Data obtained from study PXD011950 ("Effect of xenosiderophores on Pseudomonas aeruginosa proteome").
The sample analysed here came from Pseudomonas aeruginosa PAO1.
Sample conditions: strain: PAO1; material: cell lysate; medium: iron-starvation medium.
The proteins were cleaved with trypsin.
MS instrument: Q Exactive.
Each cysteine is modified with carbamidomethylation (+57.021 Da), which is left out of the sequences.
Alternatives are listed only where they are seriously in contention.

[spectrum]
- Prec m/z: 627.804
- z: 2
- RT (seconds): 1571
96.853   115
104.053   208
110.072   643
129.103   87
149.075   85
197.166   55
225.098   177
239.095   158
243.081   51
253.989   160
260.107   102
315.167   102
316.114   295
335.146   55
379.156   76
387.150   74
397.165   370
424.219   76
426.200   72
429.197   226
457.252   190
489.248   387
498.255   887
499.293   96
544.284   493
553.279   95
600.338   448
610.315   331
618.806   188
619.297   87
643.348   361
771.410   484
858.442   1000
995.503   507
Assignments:
mz,ion
457.252,y4
544.284,y5 +S
643.348,y6 +V
771.410,y7 +Q
858.442,y8 +S
995.503,y9 +H
498.255,y9 2+
260.107,b2 +MQ
397.165,b3 +H
489.248,y9-H2O 2+
553.279,y10-H2O 2+
243.081,b2-NH3
379.156,b3-H2O
619.297,prec-NH3 2+
225.098,HS internal
315.167,SQV internal
104.053,M immonium
110.072,H immonium
Hits: {"MQHSQVSPNAR": "99%"}
Monoisotopic mass: 1253.5935 Da | Bond coverage: 6 of 10 | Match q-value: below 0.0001 | Protein: Cyanate hydratase (cynS, Q9I263) | Location: 1-11 | Organism: Pseudomonas aeruginosa | Neutral mass: 1253.593 Da | Residues the ladder does not order: M1-Q2, P8-R11